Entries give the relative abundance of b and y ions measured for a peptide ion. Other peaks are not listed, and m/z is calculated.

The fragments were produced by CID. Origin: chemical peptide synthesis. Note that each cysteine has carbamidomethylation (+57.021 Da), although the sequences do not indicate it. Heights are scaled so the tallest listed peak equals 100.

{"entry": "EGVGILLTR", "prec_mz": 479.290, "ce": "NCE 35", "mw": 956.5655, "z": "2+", "m_z": [175.1190,187.0713,276.1666,286.1397,336.7238,343.1612,386.2580,389.2507,456.2453,502.3347,569.3293,615.4188,672.4403,682.4134,771.5087,783.4611], "int": [6,3,29,5,1,2,5,46,13,100,4,5,24,3,2,2], "assignment": ["y1","b2","y2","b3","y6²⁺","b4","y7²⁺","y3","b5","y4","b6","y5","y6","b7","y7","b8"]}

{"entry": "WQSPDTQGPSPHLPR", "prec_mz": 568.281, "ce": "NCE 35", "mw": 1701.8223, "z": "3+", "m_z": [272.1717,315.1452,385.2558,402.1772,430.7405,494.7698,545.2936,602.8071,619.3674,651.3335,694.8495,716.3362,758.8788,803.4523,860.4737], "int": [1,15,2,6,5,1,4,2,1,32,100,1,3,1,1], "assignment": ["y2","b2","y3","b3","y8²⁺","y9²⁺","y10²⁺","y11²⁺","y5","y12²⁺","y13²⁺","b13²⁺","y14²⁺","y7","y8"]}

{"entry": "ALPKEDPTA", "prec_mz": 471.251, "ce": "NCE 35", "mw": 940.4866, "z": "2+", "m_z": [185.1284,288.1554,379.1900,426.7267,654.3457,757.3727], "int": [14,2,100,18,2,47], "assignment": ["b2","y3","y7²⁺","b8²⁺","b6","y7"]}

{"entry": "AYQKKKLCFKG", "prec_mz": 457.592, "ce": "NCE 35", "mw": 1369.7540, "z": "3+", "m_z": [204.1343,235.1077,312.6623,351.2027,363.1663,374.2292,376.7098,430.7713,440.7573,491.2613,504.8048,511.2333,568.8340,584.3208,619.3562,624.3174,648.3683,650.3657,752.4124,880.5073], "int": [4,22,9,100,11,76,29,36,44,4,62,24,62,60,11,27,38,44,7,9], "assignment": ["y2","b2","y5²⁺","y3","b3","b6²⁺","y6²⁺","b7²⁺","y7²⁺","b4","y8²⁺","y4","y9²⁺","b9²⁺","b5","y5","b10²⁺","y10²⁺","y6","y7"]}